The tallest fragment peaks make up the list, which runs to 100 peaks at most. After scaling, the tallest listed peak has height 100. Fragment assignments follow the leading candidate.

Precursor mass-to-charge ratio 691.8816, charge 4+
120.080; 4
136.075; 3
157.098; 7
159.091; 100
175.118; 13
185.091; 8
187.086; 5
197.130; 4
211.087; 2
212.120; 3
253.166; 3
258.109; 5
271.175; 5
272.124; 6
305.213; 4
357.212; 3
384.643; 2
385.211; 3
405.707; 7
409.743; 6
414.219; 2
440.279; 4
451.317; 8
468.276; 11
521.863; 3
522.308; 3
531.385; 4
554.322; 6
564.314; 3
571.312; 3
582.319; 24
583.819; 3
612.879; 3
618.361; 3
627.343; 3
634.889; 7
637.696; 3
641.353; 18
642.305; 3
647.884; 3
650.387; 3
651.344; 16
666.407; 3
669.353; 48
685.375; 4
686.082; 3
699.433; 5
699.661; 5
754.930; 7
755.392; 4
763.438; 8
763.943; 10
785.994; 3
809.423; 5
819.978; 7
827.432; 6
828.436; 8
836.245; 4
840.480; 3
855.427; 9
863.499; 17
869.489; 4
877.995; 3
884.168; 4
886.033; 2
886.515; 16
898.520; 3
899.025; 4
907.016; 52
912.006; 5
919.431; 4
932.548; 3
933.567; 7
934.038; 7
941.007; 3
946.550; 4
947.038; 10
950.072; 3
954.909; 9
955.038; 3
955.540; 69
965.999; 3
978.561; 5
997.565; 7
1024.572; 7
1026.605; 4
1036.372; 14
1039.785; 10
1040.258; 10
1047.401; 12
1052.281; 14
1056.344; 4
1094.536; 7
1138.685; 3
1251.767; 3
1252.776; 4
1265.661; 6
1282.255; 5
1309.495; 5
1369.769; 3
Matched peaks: imm. F (120.080); imm. Y (136.075); int. GV (157.098); imm. W (159.091); y1 (175.118); int. PS (185.091); int. QE (258.109); y5^2 (271.175); int. PSS (272.124); intact tag (305.213); a1 (440.279); b1 (468.276); a2 (554.322); b2-H2O (564.314); b2 (582.319); y11^2 (634.889); a3 (641.353); int. PSSLQE (642.305); b3-H2O (651.344); b3 (669.353); y13-NH3^2 (754.930); y13^2 (763.438); y13^2+i (763.943); y14^2 (819.978); a4 (827.432); b4 (855.427); y15^2 (863.499); y8-NH3 (869.489); y8 (886.515); y16^2 (907.016); y17-H2O^2 (946.550); y17-NH3^2 (947.038); y17^2 (955.540); y10-NH3 (1138.685); y11-NH3 (1251.767)
Proposed sequence: [+304.2071]-YNSWPSSLQELLRPTFPGVIR
ID confidence: confident
Modified residues: a TMTpro tag on the N-terminus
Calculated mass: 2763.5033 Da
Explained intensity: 63%
Bonds covered: 12 of 20
Source protein: UDP-glucose:glycoprotein glucosyltransferase 1 (UGGT1, Q9NYU2)
Position in protein: 470-490
Species: Homo sapiens
Measured neutral mass: 2763.497 Da
Residues the ladder does not order: Q9-E10, L11-R13, P14-F16, P17-I20

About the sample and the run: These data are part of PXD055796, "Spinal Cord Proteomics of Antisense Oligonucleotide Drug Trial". organism=Homo sapiens. Sample details: run type: fraction series; material: spinal cord tissue; extract: high-pH reversed-phase peptide fraction; fraction: 49. The proteins were cleaved with trypsin. Spectra were acquired by HCD fragmentation; the instrument was Orbitrap Astral.